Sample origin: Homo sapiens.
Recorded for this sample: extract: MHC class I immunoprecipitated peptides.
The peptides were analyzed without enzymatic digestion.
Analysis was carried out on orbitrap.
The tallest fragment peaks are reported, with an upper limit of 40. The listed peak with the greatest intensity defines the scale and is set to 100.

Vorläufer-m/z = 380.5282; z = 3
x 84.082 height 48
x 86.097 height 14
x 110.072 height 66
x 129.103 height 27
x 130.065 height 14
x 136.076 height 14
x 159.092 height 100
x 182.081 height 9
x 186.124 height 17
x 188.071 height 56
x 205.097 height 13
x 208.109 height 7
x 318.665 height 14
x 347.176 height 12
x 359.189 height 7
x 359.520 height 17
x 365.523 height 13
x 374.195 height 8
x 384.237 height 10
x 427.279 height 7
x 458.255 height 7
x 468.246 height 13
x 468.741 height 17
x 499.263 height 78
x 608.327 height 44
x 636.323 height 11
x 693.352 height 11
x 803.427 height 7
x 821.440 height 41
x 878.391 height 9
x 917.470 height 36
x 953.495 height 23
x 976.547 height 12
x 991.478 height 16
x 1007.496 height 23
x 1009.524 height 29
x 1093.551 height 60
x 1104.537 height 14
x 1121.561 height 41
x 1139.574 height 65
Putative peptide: RLNDHGKNW
Estimated confidence: confident
Mods: none
Monoisotopic mass: 1138.5632 Da
Explained intensity: 58%
Backbone bonds with an ion: 6 of 8
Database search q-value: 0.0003
Residues the ladder does not order: R1-N3
Fragment ions:
84.082	K-NH3 immonium
86.097	L/I immonium
110.072	H immonium
159.092	W immonium
186.124	GK internal
205.097	y1
318.665	b5++
347.176	b6++
384.237	b3
468.246	b8++
499.263	b4
608.327	a5
636.323	b5
693.352	b6
803.427	b7-H2O
821.440	b7
917.470	b8-H2O
1139.574	p